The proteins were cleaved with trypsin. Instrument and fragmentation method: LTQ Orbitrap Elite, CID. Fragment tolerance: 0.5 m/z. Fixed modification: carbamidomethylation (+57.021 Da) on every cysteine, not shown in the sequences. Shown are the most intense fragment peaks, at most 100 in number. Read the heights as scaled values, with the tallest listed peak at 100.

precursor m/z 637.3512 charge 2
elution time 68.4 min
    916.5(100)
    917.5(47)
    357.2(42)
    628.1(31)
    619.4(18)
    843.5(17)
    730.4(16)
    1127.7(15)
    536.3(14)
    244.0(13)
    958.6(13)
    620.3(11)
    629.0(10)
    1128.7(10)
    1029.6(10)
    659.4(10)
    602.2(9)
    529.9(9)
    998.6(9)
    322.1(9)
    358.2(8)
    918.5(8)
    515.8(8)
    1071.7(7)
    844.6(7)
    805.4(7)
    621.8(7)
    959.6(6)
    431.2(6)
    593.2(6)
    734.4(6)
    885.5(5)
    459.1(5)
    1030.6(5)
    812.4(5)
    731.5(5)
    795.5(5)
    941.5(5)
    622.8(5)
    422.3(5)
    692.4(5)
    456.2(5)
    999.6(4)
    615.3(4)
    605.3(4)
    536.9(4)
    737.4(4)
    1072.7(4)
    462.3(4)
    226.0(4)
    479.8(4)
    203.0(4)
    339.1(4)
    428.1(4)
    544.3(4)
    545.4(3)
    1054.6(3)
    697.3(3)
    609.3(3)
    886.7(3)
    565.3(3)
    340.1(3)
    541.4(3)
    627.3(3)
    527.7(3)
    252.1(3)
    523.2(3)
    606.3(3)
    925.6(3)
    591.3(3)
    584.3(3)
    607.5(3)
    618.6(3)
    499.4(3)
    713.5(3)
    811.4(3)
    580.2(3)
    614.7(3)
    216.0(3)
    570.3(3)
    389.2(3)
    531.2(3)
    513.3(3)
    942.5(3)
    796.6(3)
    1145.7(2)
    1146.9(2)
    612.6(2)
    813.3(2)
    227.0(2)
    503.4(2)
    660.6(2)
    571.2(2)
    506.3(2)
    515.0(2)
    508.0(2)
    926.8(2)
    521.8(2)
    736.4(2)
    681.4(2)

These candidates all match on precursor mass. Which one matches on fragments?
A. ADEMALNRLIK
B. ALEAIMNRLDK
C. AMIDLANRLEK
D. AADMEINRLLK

Option C, AMIDLANRLEK. Tally of matched b and y ions: 8 for A, 7 for B, 19 for C and 7 for D.

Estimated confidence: 0.99
Fragment assignments: 203.0: b2; 431.2: b4; 536.3: y9 2+; 544.3: b5; 545.4: y4; 602.2: y10 2+; 615.3: b6; 628.1: precursor-H2O 2+; 659.4: y5; 660.6: y5 isotope; 713.5: y6-NH3; 730.4: y6; 731.5: y6 isotope; 843.5: y7; 844.6: y7 isotope; 885.5: b8; 958.6: y8; 959.6: y8 isotope; 998.6: b9; 999.6: b9 isotope; 1071.7: y9; 1072.7: y9 isotope; 1127.7: b10; 1128.7: b10 isotope